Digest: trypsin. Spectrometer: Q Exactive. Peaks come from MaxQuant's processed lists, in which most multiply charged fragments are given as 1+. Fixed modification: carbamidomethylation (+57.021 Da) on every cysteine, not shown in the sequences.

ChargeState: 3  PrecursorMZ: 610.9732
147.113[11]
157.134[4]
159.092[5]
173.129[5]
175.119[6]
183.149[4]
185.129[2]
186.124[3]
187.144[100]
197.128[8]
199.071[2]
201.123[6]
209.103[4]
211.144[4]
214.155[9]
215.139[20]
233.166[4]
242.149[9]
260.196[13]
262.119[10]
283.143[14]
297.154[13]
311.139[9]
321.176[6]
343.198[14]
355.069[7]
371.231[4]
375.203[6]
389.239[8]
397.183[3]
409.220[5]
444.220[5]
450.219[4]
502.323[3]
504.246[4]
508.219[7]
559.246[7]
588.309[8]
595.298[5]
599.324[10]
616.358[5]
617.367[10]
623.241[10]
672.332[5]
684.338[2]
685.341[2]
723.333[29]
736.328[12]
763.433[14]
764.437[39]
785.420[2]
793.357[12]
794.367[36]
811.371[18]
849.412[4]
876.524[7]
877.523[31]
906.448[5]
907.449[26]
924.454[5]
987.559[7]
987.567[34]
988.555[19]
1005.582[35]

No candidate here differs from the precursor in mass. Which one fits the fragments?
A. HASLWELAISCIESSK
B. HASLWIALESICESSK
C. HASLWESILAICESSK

Answer: C
b and y ions matched in the spectrum: 7 for A, 7 for B and 11 for C.

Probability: 99%
Ion assignments: 147.113 -> y1, 321.176 -> y3, 450.219 -> y4, 723.333 -> y6, 794.367 -> y7, 907.449 -> y8, 209.103 -> b2, 409.220 -> b4, 595.298 -> b5, 811.371 -> b7, 924.454 -> b8, 793.357 -> b7-18, 397.183 -> b7-18(2+), 906.448 -> b8-18, 159.092 -> imm. W